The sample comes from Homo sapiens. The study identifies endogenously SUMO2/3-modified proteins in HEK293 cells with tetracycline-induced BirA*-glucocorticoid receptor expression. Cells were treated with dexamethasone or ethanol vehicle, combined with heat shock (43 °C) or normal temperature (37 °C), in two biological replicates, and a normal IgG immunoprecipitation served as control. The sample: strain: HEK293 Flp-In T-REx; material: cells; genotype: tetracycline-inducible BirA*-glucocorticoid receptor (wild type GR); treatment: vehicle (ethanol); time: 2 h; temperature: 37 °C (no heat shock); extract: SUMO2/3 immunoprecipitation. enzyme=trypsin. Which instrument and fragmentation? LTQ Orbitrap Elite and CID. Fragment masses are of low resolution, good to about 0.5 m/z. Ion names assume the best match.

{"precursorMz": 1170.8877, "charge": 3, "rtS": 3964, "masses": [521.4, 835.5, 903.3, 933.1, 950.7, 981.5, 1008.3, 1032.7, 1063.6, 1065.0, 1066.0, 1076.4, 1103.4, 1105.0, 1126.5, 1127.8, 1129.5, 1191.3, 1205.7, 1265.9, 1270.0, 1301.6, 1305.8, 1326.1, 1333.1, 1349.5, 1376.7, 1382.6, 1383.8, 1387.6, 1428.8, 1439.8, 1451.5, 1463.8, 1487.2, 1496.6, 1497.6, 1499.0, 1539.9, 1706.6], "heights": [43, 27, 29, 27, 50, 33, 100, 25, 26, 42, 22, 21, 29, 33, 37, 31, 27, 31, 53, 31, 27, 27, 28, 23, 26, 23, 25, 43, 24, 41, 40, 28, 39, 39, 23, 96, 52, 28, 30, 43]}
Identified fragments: 1008.3 y19++, 1496.6 b13, 1497.6 b13 M+1, 950.7 y9, 1706.6 b15, 521.4 y5, 1382.6 b12, 1065.0 y20++, 981.5 b8, 1265.9 y24++, 1103.4 b20++, 903.3 y17++, 1305.8 y12, 1301.6 y25++, 1129.5 y21++, 835.5 y8, 1063.6 y10, 1376.7 y13, 1383.8 b12 M+1
Leading candidate: SGM(ox)YEYYASEGQNPLPFALAELIDNSLSATSR
Estimated confidence: high, 90%
Modified residues: oxidation on M3; Error: +3.3 ppm; Backbone bonds with an ion: 12 of 31; Protein's organism: Homo sapiens; Observed mass: 3509.641 Da